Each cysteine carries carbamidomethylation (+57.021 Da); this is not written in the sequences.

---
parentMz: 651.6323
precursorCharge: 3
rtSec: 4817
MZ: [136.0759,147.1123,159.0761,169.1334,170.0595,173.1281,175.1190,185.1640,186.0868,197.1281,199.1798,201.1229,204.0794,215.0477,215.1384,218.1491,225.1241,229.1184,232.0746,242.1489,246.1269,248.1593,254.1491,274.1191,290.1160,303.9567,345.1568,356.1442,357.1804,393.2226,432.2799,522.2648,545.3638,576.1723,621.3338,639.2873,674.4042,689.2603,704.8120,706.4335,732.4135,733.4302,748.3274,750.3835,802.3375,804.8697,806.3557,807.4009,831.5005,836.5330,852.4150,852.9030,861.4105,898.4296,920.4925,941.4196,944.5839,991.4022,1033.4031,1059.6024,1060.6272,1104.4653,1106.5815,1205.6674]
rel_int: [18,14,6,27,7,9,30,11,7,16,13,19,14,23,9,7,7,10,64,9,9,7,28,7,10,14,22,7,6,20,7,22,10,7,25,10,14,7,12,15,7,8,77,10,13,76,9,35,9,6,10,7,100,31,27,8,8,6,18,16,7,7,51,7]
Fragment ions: 136.0759 (immonium Y) | 173.1281 (internal IS-CO) | 175.1190 (y1) | 201.1229 (internal IS) | 204.0794 (a2) | 229.1184 (internal EV) | 232.0746 (b2) | 246.1269 (internal CL-CO) | 274.1191 (internal CL) | 345.1568 (b3) | 393.2226 (y3) | 522.2648 (y4) | 621.3338 (y5) | 639.2873 (y11²⁺) | 704.8120 (y12²⁺) | 748.3274 (y13²⁺) | 750.3835 (y6) | 804.8697 (y14²⁺) | 807.4009 (y7) | 852.4150 (y15-H2O²⁺) | 852.9030 (y15-NH3²⁺) | 861.4105 (y15²⁺) | 920.4925 (y8) | 941.4196 (y16²⁺) | 1033.4031 (b9)
Match: ACLISMGYDLGEVEFAR, carrying a sodium ion in place of a proton (+21.982 Da) at an undetermined site, 90%
Protein match: Alpha-actinin-3 (Actn3, O88990)
Location: 786-802

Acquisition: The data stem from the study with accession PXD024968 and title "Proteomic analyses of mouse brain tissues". The biological source of the sample is Mus musculus. The proteins underwent trypsin digestion. Instrument used: Q Exactive HF. Fragmentation used: HCD.